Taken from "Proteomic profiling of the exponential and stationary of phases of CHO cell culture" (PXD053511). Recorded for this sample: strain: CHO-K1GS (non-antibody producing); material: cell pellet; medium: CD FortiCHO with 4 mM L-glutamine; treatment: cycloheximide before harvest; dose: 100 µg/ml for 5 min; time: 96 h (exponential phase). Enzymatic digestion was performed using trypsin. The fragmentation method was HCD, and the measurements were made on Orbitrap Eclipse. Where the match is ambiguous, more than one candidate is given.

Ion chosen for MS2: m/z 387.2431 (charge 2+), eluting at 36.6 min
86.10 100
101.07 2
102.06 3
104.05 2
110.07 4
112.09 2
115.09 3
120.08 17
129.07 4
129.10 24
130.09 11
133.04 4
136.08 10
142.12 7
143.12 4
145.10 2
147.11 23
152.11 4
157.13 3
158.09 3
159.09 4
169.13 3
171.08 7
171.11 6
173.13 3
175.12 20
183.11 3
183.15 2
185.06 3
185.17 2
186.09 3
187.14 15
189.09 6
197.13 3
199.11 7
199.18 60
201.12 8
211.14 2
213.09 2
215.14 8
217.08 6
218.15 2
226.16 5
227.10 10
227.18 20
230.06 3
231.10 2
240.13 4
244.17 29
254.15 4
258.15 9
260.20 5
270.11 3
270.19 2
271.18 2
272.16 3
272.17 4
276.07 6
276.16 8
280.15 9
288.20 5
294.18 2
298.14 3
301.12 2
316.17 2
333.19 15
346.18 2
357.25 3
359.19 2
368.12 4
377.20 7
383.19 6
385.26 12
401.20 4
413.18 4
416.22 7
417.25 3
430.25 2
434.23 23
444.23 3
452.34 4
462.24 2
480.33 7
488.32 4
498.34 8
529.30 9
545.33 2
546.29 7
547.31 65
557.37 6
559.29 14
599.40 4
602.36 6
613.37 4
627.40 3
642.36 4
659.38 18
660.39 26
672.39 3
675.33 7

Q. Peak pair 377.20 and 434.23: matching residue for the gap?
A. Observed difference: 57.03. Matching residue: glycine (G). Residue mass: 57.02.

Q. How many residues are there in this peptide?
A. 7 residues.

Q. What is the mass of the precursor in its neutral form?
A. 772.472 Da; that is (m/z − 1.00728) times 2.

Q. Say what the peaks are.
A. 86.10 = imm L/I; 102.06 = imm E; 129.10 = y1-H2O; 130.09 = y1-NH3; 143.12 = int. LG-CO; 147.11 = y1; 171.11 = int. LG; 199.18 = a2; 213.09 = int. TE-H2O; 227.18 = b2; 231.10 = int. TE; 254.15 = int. LGT-H2O; 258.15 = y2-H2O; 272.16 = int. LGT; 276.16 = y2; 359.19 = y3-H2O; 377.20 = y3; 401.20 = int. LGTE; 416.22 = y4-H2O; 434.23 = y4; 529.30 = y5-H2O; 547.31 = y5; 660.39 = y6

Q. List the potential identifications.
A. LLLGTEK, probability 0.99